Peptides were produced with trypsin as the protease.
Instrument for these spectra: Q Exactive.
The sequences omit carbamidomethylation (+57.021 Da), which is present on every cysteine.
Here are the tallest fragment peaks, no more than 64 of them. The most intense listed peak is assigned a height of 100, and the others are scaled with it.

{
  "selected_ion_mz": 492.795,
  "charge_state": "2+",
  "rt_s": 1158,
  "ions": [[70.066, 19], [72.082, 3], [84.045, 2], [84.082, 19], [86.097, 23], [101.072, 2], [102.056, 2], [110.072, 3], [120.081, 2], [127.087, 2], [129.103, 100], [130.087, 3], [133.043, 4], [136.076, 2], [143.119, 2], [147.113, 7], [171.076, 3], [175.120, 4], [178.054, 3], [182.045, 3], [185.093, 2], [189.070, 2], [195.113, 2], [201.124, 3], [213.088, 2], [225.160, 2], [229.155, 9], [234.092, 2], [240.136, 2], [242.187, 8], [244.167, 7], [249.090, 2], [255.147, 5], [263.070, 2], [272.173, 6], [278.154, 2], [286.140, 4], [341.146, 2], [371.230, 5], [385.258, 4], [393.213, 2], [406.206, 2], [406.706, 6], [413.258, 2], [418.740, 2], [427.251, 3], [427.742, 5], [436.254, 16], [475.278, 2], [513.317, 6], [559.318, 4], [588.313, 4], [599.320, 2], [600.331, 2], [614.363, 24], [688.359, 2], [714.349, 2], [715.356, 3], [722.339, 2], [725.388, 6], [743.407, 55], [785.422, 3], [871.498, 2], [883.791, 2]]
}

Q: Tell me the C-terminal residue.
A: Arginine, R.

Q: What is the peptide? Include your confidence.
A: {"LKETQLPR": 0.99}

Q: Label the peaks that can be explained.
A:
* 175.120 = y_1+
* 272.173 = y_2+
* 385.258 = y_3+
* 513.317 = y_4+
* 614.363 = y_5+
* 743.407 = y_6+
* 871.498 = y_7+
* 436.254 = y_7++
* 242.187 = b_2+
* 371.230 = b_3+
* 600.331 = b_5+
* 255.147 = y_2-NH3+
* 427.251 = y_7-H2O++
* 427.742 = y_7-NH3++
* 225.160 = b_2-NH3+
* 70.066 = immonium P
* 84.045 = immonium E-H2O
* 84.082 = immonium K-NH3
* 86.097 = immonium L/I
* 101.072 = immonium Q
* 102.056 = immonium E